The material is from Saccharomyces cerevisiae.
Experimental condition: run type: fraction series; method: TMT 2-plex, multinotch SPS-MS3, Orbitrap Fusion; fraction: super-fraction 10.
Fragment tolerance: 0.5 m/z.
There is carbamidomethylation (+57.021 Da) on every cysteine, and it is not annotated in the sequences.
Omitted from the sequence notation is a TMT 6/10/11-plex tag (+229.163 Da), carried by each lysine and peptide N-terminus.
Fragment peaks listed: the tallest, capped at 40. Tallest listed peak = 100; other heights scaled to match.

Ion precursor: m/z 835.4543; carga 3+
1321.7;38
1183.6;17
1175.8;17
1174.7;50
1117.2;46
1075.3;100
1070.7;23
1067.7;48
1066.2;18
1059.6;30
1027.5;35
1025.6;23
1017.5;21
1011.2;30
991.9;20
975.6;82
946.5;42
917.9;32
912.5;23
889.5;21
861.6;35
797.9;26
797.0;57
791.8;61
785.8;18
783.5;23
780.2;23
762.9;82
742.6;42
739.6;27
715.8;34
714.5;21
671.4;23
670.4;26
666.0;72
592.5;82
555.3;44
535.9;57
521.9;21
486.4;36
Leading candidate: ARASVPCVIFFDELDALVPR [99%]
Molecular formula: C111[13C]4H183N28[15N]O31S
Calculated mass: 2503.3460 Da
Intensity explained: 60%
From protein: Ribosome biogenesis ATPase RIX7 (RIX7, Q07844)
Protein positions: 622-641
Order not shown by the fragments: A1-V5, P6-C7, P19-R20
Peak assignments: 486.4 -> b7²⁺ | 535.9 -> b8²⁺ | 555.3 -> y5 | 592.5 -> b9²⁺ | 666.0 -> b10²⁺ | 670.4 -> y6 | 714.5 -> b5 | 739.6 -> b11²⁺ | 783.5 -> y7 | 797.0 -> b12²⁺ | 861.6 -> b13²⁺ | 912.5 -> y8 | 917.9 -> b14²⁺ | 975.6 -> b15²⁺ | 1011.2 -> b16²⁺ | 1027.5 -> y9 | 1067.7 -> b17²⁺ | 1070.7 -> b8 | 1117.2 -> b18²⁺ | 1174.7 -> y10 | 1175.8 -> y10 iso1 | 1183.6 -> b9 | 1321.7 -> y11